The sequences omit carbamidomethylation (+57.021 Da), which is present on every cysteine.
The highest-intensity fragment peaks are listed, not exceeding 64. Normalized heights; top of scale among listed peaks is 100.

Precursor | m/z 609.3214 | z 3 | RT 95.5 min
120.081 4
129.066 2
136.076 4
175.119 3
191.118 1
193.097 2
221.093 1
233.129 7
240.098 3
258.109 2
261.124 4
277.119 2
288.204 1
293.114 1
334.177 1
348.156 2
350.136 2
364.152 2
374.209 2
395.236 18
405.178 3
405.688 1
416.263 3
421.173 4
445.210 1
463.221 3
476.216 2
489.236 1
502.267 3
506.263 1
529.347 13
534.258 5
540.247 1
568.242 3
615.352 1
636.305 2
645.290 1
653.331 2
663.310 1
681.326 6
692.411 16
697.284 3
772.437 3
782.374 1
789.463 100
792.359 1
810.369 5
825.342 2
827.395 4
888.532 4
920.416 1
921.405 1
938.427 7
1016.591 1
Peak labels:
175.119	y1
288.204	y2
416.263	y3
529.347	y4
692.411	y5
789.463	y6
395.236	y6 2+
888.532	y7
1016.591	y8
334.177	b3
463.221	b4
534.258	b5
681.326	b6
810.369	b7
938.427	b8
772.437	y6-NH3
445.210	b4-H2O
663.310	b6-H2O
792.359	b7-H2O
920.416	b8-H2O
921.405	b8-NH3
506.263	a5
653.331	a6
782.374	a7
193.097	internal-GY-CO
221.093	internal-GY
233.129	internal-PY-CO
240.098	internal-EQ-H2O
258.109	internal-EQ
261.124	internal-PY
277.119	internal-FE
293.114	internal-YE
348.156	internal-EAF
350.136	internal-GYE
364.152	internal-YEA
374.209	internal-PYL
405.178	internal-FEQ
421.173	internal-GYEA
476.216	internal-AFEQ
502.267	internal-PYLQ
615.352	internal-PYLQI
120.081	Imm-F
136.076	Imm-Y
Call: IGYEAFEQVPYLQIR
How sure: firm
Other candidates: nothing close
Modified residues: none
Precursor error: +0.7 ppm
Share of listed intensity explained: 92%
Cleavages seen: 12 of 14
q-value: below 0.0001
Protein: Outer envelope pore protein 21, chloroplastic (OEP21, Q9SM57)
Order not shown by the fragments: I1-Y3

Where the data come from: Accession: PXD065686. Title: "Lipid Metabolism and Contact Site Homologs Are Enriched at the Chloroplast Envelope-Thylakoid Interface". The sample was taken from Lathyrus oleraceus. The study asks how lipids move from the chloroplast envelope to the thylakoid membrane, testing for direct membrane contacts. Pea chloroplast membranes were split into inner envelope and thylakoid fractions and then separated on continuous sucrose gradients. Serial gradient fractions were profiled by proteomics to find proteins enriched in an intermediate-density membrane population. Recorded for this sample: material: chloroplast membrane fraction; extract: sucrose gradient membrane fraction, in-gel tryptic digest. The digestion used trypsin. The data come from Orbitrap Eclipse.